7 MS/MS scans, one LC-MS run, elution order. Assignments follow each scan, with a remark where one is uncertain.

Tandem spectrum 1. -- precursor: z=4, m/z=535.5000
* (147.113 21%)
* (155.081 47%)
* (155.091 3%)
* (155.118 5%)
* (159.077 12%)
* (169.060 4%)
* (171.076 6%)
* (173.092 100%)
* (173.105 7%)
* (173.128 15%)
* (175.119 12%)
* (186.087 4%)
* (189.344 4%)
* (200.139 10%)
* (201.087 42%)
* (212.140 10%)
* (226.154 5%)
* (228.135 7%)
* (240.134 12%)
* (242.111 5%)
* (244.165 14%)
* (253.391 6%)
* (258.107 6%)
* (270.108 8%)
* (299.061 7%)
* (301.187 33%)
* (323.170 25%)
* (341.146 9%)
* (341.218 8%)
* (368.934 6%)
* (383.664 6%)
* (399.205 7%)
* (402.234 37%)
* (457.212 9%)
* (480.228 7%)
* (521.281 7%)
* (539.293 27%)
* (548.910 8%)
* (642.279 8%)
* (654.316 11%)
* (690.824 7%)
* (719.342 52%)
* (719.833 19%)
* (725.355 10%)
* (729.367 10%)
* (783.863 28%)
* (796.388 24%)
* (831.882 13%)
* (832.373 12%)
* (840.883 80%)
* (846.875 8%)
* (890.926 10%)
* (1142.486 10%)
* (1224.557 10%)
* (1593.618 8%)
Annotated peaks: {"y1 +K": 147.113, "y2 +P": 244.165, "y3 +G": 301.187, "y4 +T": 402.234, "y5 +H": 539.293, "y6 +D": 654.316, "y7 +A": 725.355, "y8 +A": 796.388, "y12": 1224.557, "y13++ +R": 690.824, "y14++ +G": 719.342, "y15++ +E": 783.863, "y16++ +N": 840.883, "b2 +AE": 201.087, "b3 +G": 258.107, "y2-H2O": 226.154, "y5-H2O": 521.281, "y16-H2O++": 831.882, "y16-NH3++": 832.373, "b4-H2O": 341.146, "a2": 173.092, "int(GP)": 155.081, "int(GT)": 159.077, "int(NEGR)": 457.212}
Ranked matches: {"AEGTVNEGRPESDAADHTGPK selected as M+1": "very likely"}
Bond coverage: 15 of 20 | Protein's organism: Homo sapiens | Observed mass: 2137.971 Da (M+1 peak) | Residues the ladder does not order: A1-E2, T4-V5, P10-D13

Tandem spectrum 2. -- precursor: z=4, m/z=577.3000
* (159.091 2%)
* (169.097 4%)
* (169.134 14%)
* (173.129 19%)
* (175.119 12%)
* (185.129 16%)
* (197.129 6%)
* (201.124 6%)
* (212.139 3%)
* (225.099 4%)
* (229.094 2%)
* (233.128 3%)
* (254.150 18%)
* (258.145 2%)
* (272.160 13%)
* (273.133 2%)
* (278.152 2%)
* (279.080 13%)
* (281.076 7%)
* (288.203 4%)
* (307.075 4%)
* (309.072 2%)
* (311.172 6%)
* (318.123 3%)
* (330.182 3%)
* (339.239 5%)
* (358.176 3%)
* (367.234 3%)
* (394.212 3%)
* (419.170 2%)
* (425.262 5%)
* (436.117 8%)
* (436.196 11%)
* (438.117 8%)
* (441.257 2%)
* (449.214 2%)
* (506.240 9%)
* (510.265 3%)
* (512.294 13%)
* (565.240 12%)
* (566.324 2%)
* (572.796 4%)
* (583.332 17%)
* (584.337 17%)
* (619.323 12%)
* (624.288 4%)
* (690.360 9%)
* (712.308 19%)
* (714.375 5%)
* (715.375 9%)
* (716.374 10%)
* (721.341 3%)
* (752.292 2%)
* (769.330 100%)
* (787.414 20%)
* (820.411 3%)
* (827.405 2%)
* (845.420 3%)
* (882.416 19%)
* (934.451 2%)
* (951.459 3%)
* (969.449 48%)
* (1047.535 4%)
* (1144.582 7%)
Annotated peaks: {"y2 +MK": 278.152, "y4 +GN": 449.214, "y5 +G": 506.240, "y6 +L": 619.323, "y7 +A": 690.360, "y8 +P": 787.414, "y8++": 394.212, "y10 +PY": 1047.535, "y11 +P": 1144.582, "y11++": 572.796, "b2 +VP": 197.129, "b7": 820.411, "a2": 169.134, "immonium W": 159.091}
Ranked matches: {"VPVNWSHVN(deam)KPPYPALGGNMK": "likely", "VPVN(deam)WSHVNKPPYPALGGNMK": "long shot", "VPVNWSHVNKPPYPALGGNMK selected as M+1": "long shot"}
Protein's organism: Homo sapiens | Observed mass: 2305.171 Da

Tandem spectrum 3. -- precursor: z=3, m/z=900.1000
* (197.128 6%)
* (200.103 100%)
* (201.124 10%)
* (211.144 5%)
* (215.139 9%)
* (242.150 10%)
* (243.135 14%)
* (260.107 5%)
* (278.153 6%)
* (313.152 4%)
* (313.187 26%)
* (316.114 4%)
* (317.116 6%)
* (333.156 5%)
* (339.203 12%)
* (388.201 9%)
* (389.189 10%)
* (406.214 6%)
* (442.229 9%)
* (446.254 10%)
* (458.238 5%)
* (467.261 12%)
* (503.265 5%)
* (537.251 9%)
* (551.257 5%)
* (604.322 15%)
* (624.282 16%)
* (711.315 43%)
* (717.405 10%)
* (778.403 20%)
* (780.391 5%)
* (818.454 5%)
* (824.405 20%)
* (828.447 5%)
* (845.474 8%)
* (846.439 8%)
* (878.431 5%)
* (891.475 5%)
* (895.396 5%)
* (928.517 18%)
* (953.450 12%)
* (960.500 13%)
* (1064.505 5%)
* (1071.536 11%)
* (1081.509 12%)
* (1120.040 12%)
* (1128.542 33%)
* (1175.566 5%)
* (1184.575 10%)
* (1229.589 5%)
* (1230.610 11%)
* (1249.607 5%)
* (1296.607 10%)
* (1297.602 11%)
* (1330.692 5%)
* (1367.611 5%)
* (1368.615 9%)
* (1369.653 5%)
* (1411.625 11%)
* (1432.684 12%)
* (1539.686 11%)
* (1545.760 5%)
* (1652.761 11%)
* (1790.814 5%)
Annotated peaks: {"y2 +MK": 278.153, "y3 +Q": 406.214, "y4 +M": 537.251, "y5 +S": 624.282, "y6 +S": 711.315, "y7 +I": 824.405, "y8 +E": 953.450, "y9 +Q": 1081.509, "y11 +SQ": 1296.607, "y12 +D": 1411.625, "y13 +Q": 1539.686, "y14 +L": 1652.761, "y19++": 1128.542, "y21++ +LE": 1249.607, "b2 +AQ": 200.103, "b3 +L": 313.187, "b4 +E": 442.229, "y3-H2O": 388.201, "y3-NH3": 389.189, "y19-NH3++": 1120.040, "int(IS)": 201.124, "int(PL)": 211.144, "int(LE-CO)": 215.139, "int(QL)": 242.150, "int(LE)": 243.135, "int(MQ)": 260.107, "int(PLQ)": 339.203, "int(PLQQ)": 467.261, "int(PLQQH)": 604.322, "int(PLQQHL)": 717.405, "y11 isotope": 1297.602}
Ranked matches: {"AQLEPLQQHLQDSQQEISSMQMK selected as M+1": "very likely"}
Bond coverage: 15 of 22 | Protein's organism: Homo sapiens | Observed mass: 2697.278 Da (M+1 peak) | Residues the ladder does not order: A1-Q2, P5-H9, S13-Q14, M22-K23

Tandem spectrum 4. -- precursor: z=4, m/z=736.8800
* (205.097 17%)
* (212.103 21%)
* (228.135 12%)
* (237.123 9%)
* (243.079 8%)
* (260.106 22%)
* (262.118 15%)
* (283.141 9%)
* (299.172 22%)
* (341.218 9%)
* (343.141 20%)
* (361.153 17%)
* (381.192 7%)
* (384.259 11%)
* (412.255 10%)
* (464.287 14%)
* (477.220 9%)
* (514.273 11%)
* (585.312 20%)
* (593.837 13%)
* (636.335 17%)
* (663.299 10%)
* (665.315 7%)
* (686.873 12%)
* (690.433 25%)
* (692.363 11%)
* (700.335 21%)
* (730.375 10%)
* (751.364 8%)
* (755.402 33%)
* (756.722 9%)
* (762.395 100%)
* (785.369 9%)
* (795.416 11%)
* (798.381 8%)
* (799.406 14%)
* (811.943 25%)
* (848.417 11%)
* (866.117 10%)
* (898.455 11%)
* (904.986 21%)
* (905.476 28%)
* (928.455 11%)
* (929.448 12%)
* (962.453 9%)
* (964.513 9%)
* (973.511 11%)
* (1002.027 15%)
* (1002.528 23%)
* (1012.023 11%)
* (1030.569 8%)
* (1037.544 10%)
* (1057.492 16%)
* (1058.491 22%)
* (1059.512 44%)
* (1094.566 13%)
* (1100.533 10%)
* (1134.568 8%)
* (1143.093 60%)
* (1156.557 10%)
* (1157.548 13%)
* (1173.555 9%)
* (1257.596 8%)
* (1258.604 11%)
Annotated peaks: {"y6": 690.433, "y9 +PQD": 1030.569, "y10++ +R": 593.837, "y12++ +AD": 686.873, "y13++ +H": 755.402, "y14++ +I": 811.943, "y15++ +W": 904.986, "y16++ +H": 973.511, "y17++ +G": 1002.027, "y18++ +A": 1037.544, "y19++ +N": 1094.566, "y20++ +P": 1143.093, "y20+++": 762.395, "y21+++ +V": 795.416, "y16-H2O++": 964.513, "y20-NH3++": 1134.568, "int(PNA)": 283.141, "int(MQT)": 361.153, "int(PNAGH)": 477.220, "int(PNAGHW)": 663.299, "y17++ isotope": 1002.528}
Ranked matches: {"AQMQTVPNAGHWIHADRPQDFIAAIR selected as M+1": "very likely"}
Bond coverage: 13 of 25 | Protein's organism: Homo sapiens | Observed mass: 2943.491 Da (M+1 peak) | Residues the ladder does not order: A1-T5, A15-D16, P18-D20, F21-R26

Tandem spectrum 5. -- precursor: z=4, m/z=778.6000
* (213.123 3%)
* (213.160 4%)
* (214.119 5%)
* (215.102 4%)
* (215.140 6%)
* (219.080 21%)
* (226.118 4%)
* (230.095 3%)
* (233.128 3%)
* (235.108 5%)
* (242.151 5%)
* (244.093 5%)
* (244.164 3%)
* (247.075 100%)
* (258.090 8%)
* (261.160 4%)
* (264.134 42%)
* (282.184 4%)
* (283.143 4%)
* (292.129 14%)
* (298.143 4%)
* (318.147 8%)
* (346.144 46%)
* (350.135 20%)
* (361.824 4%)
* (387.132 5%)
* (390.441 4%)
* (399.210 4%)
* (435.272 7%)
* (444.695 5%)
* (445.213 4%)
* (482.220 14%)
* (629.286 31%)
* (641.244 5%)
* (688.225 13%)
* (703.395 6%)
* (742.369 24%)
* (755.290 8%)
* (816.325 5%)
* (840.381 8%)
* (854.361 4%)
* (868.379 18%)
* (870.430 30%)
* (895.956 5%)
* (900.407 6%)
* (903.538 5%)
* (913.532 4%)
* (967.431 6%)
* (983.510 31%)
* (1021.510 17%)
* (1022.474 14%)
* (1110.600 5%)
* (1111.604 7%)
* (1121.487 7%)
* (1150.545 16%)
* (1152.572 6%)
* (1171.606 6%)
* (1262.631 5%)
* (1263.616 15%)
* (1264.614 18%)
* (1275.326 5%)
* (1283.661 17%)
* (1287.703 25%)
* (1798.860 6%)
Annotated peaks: {"y3 +C(cam)FR": 482.220, "y4 +F": 629.286, "y5 +L": 742.369, "y6 +Q": 870.430, "y7 +L": 983.510, "y8 +K": 1111.604, "y10 +GD": 1283.661, "b2 +MD": 247.075, "b3 +V": 346.144, "b4 +V": 445.213, "b20++": 1121.487, "a2": 219.080, "a3": 318.147, "int(DV)": 215.102, "int(PC(cam)-CO)": 230.095, "int(LQ)": 242.151, "int(PC(cam))": 258.090, "int(LF)": 261.160, "int(PC(cam)E)": 387.132, "int(PC(cam)EEGD)": 688.225}
Ranked matches: {"MDVVGTGQC(cam)HN(deam)IPC(cam)EEGDKLQLFC(cam)FR": "toss-up", "MDVVGTGQ(deam)C(cam)HNIPC(cam)EEGDKLQLFC(cam)FR": "long shot"}
These differ only in where the modification sits.
Protein's organism: Homo sapiens | Observed mass: 3110.371 Da

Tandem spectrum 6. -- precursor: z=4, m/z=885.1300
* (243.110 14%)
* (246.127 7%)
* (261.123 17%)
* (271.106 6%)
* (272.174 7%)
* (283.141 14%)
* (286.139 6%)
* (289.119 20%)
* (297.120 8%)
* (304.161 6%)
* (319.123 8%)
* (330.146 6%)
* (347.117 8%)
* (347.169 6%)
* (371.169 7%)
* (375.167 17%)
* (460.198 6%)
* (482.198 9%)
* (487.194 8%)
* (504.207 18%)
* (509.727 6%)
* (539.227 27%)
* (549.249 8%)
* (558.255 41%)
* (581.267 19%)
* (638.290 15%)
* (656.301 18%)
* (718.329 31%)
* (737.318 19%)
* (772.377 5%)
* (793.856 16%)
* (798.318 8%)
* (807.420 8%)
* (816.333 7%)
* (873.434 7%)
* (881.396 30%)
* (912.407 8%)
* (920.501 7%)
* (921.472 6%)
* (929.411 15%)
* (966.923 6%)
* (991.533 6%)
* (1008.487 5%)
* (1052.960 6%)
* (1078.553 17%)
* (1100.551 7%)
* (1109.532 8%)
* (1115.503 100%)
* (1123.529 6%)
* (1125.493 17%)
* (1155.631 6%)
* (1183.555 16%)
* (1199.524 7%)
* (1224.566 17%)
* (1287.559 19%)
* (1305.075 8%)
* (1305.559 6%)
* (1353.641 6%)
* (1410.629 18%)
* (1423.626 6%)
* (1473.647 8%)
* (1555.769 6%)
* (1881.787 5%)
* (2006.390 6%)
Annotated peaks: {"y3 +DGR": 347.169, "y5 +SF": 581.267, "y6 +H": 718.329, "y7 +Y": 881.396, "y8++ +H": 509.727, "y9 +P": 1115.503, "y9++": 558.255, "y11 +GD": 1287.559, "y12 +W": 1473.647, "y12++": 737.318, "y13++ +L": 793.856, "y15++ +C(cam)W": 966.923, "y17++ +AT": 1052.960, "y21++": 1305.075, "b7": 656.301, "b8 +C(cam)": 816.333, "b9 +L": 929.411, "y3-NH3": 330.146, "y9-H2O++": 549.249, "b3-H2O": 297.120, "b5-H2O": 482.198, "b6-H2O": 539.227, "b7-H2O": 638.290, "b8-H2O": 798.318, "int(QGG)": 243.110, "int(C(cam)W-CO)": 319.123, "int(C(cam)W)": 347.117, "int(QGGQ)": 371.169, "int(HSFD)": 487.194}
Ranked matches: {"EQGGQGVC(cam)LPN(deam)YEATC(cam)WLWGDPHYHSFDGR": "likely", "EQGGQGVC(cam)LPNYEATC(cam)WLWGDPHYHSFDGR selected as M+1": "long shot"}
The 1 Da shift has two readings: isotope or deamidation.
Protein's organism: Homo sapiens | Observed mass: 3536.491 Da

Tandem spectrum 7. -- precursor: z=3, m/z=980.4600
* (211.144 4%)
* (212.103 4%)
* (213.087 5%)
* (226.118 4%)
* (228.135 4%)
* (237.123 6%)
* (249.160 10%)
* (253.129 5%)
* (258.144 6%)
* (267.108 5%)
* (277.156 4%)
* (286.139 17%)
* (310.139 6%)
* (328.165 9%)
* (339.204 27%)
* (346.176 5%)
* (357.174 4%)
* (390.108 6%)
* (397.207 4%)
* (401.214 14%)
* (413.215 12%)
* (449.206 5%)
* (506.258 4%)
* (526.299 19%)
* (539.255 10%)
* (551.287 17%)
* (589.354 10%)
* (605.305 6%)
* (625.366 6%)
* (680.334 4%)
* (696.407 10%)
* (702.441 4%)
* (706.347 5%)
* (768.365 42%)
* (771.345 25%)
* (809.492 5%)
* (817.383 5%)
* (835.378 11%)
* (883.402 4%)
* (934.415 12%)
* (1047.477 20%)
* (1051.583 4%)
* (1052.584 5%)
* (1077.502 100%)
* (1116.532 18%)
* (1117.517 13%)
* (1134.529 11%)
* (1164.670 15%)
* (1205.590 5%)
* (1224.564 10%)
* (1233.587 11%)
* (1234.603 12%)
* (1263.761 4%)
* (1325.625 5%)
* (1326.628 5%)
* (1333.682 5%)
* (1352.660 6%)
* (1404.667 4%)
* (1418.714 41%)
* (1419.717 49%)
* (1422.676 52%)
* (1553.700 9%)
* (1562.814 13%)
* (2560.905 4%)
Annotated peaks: {"y3 +PER": 401.214, "y5 +GF": 605.305, "y6 +Y": 768.365, "y7 +D": 883.402, "y9 +PP": 1077.502, "y9++": 539.255, "y10 +F": 1224.564, "y11 +T": 1325.625, "y12 +P": 1422.676, "y13 +M": 1553.700, "b2 +YL": 277.156, "b4 +GD": 449.206, "b7 +ASV": 706.347, "b8 +E": 835.378, "b10 +PD": 1047.477, "y12-H2O": 1404.667, "b8-H2O": 817.383, "a2": 249.160, "int(PL)": 211.144, "int(PD)": 213.087, "int(ASV)": 258.144, "int(LGD)": 286.139, "int(PDP)": 310.139, "int(PTF-H2O)": 328.165, "int(PLQ)": 339.204, "int(PTF)": 346.176, "int(LGDA)": 357.174, "int(PDPLQ)": 551.287, "y11 isotope": 1326.628}
Ranked matches: {"YLGDASVEPDPLQMPTFPPDYGFPER selected as M+1": "very likely"}
Bond coverage: 14 of 25 | Protein's organism: Homo sapiens | Observed mass: 2938.358 Da (M+1 peak) | Residues the ladder does not order: Y1-L2, G3-D4, A5-V7, P9-D10, P11-Q13, G22-F23, P24-R26

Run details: In terms of species, the sample is from Homo sapiens. The protease here was trypsin. The experiment used HCD for fragmentation.